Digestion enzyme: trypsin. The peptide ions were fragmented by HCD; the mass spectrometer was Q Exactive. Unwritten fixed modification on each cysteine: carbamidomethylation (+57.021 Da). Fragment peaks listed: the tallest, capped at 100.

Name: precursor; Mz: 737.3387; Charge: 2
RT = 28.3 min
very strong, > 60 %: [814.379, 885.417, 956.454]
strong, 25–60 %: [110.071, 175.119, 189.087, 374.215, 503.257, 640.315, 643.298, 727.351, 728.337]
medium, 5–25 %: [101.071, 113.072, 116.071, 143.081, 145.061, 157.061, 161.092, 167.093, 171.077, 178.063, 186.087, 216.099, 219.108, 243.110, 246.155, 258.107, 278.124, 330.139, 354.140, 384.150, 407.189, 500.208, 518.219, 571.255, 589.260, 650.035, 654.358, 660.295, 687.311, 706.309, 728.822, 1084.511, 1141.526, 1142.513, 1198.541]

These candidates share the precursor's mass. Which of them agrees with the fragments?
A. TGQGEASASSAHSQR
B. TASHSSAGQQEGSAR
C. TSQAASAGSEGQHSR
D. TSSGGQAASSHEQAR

TSSGGQAASSHEQAR, choice D. Ion types: b and y; matched: 1 for A, 3 for B, 3 for C and 16 for D.

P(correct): 99%
Peak labels: 175.119 y1+; 246.155 y2+; 374.215 y3+; 503.257 y4+; 640.315 y5+; 727.351 y6+; 814.379 y7+; 885.417 y8+; 956.454 y9+; 1084.511 y10+; 1141.526 y11+; 643.298 y13++; 189.087 b2+; 518.219 b6+; 589.260 b7+; 660.295 b8+; 171.077 b2-H2O+; 258.107 b3-H2O+; 500.208 b6-H2O+; 161.092 a2+; 728.337 prec-H2O++; 728.822 prec-NH3++; 143.081 internal-AA; 145.061 internal-SG; 186.087 internal-GQ; 243.110 internal-GGQ; 330.139 internal-SGGQ; 354.140 internal-SHE; 101.071 imm Q; 110.071 imm H